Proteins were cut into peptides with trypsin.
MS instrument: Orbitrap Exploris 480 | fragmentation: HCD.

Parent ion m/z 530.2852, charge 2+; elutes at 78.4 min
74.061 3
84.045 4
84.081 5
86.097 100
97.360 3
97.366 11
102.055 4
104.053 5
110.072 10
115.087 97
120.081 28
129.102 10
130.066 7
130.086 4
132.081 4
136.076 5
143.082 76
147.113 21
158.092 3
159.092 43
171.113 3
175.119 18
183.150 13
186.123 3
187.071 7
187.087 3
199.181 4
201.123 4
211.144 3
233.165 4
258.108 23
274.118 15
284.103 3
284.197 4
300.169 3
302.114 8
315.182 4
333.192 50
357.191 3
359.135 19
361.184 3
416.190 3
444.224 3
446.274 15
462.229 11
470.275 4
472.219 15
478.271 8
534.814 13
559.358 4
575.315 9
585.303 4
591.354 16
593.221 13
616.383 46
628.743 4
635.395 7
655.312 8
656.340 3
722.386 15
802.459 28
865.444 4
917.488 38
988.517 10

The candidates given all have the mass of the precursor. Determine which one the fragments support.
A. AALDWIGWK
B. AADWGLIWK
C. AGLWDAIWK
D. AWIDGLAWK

Answer: B (AADWGLIWK).

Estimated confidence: 99%
Peak labels:
immonium K-NH3: 84.08
immonium L/I: 86.10
a2: 115.09
y1-H2O: 129.10
y1-NH3: 130.09
b2: 143.08
y1: 147.11
immonium W: 159.09
int GL: 171.11
int AD: 187.07
b3: 258.11
int DW-CO: 274.12
int GLI: 284.20
int IW: 300.17
int DW: 302.11
y2-H2O: 315.18
y2: 333.19
int WGL: 357.19
int DWG: 359.14
y3: 446.27
int WGLI: 470.28
int DWGL: 472.22
y4: 559.36
y5: 616.38
y6: 802.46
y7: 917.49
y8: 988.52